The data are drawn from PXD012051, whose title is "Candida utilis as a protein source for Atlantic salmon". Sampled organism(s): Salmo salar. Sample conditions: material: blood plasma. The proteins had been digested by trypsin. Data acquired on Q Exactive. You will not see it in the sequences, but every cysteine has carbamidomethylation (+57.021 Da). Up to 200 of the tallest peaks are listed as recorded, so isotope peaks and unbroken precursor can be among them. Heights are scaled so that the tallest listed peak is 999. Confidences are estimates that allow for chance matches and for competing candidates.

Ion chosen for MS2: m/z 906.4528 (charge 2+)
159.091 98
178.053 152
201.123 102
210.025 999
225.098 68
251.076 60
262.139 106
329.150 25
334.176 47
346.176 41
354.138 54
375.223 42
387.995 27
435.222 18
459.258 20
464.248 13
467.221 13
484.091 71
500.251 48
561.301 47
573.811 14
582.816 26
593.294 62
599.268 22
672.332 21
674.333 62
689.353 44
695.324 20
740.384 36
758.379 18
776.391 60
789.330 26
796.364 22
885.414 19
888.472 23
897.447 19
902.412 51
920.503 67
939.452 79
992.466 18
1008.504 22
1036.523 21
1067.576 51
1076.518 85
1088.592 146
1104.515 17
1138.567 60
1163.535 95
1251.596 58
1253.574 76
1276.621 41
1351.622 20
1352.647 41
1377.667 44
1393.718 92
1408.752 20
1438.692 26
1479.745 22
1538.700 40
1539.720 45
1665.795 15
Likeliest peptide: GLYTTISHYSQWIDK
Probability correct: 99%
Close rivals: none
Chemical formula: C84H122N20O25
Monoisotopic mass: 1810.8890 Da
Precursor error: +1.1 ppm
Backbone bonds with an ion: 12 of 14
Protein match: trypsin (LOC101448046, M4V2E4)
Residues: 201-215
Organism: Salmo salar
Observed mass: 1810.891 Da
Peak annotations: {"159.091": "immonium W", "262.139": "y2", "334.176": "b3", "375.223": "y3", "435.222": "b4", "561.301": "y4", "672.332": "y5-17", "689.353": "y5", "758.379": "y6-18", "776.391": "y6", "897.447": "precursor-18(2+)", "939.452": "y7", "1076.518": "y8", "1163.535": "y9", "1251.596": "b11", "1276.621": "y10", "1377.667": "y11", "1665.795": "b14"}